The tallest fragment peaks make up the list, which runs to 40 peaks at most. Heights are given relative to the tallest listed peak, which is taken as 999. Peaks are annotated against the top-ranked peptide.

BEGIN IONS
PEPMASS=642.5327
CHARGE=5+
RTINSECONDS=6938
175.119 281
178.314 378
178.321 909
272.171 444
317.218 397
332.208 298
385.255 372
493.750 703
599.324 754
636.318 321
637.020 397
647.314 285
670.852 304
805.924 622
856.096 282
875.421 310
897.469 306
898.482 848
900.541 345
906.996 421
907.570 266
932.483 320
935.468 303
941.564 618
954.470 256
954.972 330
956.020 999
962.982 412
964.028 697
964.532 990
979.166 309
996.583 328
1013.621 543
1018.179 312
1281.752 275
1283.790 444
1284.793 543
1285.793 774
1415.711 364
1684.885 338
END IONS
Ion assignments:
y1	175.119
z16^2	935.468
z25^3	979.166
c11^2	670.852
c23^3	897.469
Possible peptides:
1. QEYLDKHPQLAAELKPLAHLFDDETMR: 60%
2. anything else: 40%

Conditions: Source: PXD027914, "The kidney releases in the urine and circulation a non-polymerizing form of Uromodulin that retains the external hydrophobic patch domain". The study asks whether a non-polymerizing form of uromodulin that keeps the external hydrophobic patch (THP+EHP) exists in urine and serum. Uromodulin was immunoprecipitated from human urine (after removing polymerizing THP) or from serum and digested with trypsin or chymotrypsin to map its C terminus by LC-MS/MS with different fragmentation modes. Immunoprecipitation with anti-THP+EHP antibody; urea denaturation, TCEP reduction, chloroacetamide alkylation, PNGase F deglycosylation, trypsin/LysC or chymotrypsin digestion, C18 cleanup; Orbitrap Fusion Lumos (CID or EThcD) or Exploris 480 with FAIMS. Sample details: organism: Homo sapiens; method: Orbitrap Fusion Lumos, trypsin digest, EThcD. Digestion was done with trypsin. The technique used to fragment the peptides was EThcD.